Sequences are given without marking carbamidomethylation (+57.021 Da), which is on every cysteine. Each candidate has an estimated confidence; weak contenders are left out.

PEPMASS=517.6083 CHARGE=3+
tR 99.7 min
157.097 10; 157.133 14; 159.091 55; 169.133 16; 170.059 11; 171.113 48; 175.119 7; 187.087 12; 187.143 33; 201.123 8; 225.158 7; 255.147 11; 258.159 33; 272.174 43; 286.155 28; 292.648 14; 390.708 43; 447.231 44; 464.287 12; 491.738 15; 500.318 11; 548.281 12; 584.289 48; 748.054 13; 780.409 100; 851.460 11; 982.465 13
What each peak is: 175.119 y1 +R | 447.231 y4 +GNT | 584.289 y5 +H | 292.648 y5++ | 780.409 y7 +PV | 390.708 y7++ | 982.465 y9 +SD | 491.738 y9++ | 548.281 y10++ +I | 171.113 b2 +AV | 201.123 int. IS | 258.159 int. VW-CO | 286.155 int. VW | 159.091 imm. W
Candidate sequences:
1. AVVWISDPVHGNTR	0.99
Modifications: none; Formula: C69H107N21O20; Monoisotopic mass: 1549.8001 Da; Mass error: +1.9 ppm; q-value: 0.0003

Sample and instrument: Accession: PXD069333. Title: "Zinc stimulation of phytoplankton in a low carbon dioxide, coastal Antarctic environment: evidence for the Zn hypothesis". Recorded for this sample: organism: marine phytoplankton community (marine metagenome); material: seawater particulate biomass on GFF filter; setting: coastal Antarctic surface ocean, shipboard incubation; treatment: unamended control. The proteins were cleaved with trypsin. Which instrument? Orbitrap Fusion.